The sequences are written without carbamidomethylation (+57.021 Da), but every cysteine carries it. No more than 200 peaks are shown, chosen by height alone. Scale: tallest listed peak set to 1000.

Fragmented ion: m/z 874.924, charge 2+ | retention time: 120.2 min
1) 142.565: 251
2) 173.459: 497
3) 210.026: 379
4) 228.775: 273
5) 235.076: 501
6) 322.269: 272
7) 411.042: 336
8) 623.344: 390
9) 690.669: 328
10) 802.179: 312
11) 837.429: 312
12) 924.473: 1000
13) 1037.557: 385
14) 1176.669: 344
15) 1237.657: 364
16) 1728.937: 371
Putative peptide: M(+15.99)SNYSLLSVDYVVDK
Probability correct: 90%
Formula: C77H121N17O27S; Share of listed intensity explained: 36%; Cleavages seen: 4 of 14; Species: Homo sapiens; Order taken from the database: M1-S2, N3-L6, S8-D10, Y11-K15
Explained peaks: y8 (924.473), b2 (235.076), y5 (623.344), y9 (1037.557)

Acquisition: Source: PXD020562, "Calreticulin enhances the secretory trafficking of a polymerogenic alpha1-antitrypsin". In terms of species, the sample is from Homo sapiens. The sample: strain: Huh7.5; material: hepatoma cells; treatment: transfected with eYFP-ATZ; extract: GFP-Trap pull-down of eYFP-ATZ. Protease: trypsin. Fragmentation used: HCD.